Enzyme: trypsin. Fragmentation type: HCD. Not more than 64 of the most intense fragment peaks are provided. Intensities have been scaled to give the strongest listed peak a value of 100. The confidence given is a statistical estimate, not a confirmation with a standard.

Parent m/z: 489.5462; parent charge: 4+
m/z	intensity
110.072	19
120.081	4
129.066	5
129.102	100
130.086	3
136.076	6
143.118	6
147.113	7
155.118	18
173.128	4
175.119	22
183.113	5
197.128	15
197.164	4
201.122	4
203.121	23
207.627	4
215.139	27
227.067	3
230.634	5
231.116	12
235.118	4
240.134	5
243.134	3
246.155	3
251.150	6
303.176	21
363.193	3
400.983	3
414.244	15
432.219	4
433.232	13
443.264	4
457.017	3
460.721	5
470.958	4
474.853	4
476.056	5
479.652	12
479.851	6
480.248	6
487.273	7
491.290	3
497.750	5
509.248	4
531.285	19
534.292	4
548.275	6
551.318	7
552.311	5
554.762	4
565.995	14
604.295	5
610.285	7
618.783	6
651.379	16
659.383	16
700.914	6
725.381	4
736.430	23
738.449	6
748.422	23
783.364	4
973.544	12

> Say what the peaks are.
175.119 y1 +R, 303.176 y2 +Q, 432.219 y3 +E, 531.285 y4 +V, 659.383 y5 +K, 973.544 y8 +KAD, 487.273 y8^2, 551.318 y9^2 +K, 651.379 y11^2 +TV, 700.914 y12^2 +V, 736.430 y13^2 +A, 491.290 y13^3

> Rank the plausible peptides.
{"IKEIAVTVKKADKVEQR": "almost certain, 98%"}

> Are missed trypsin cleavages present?
No cut occurred after K2, K9, K10 and K13, so the count is 4.

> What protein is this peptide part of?
T-complex protein 1 subunit eta (CCT7, Q99832), residues 136 to 152.

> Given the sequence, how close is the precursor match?
m/z (calc) = 489.5467; error = -0.9 ppm.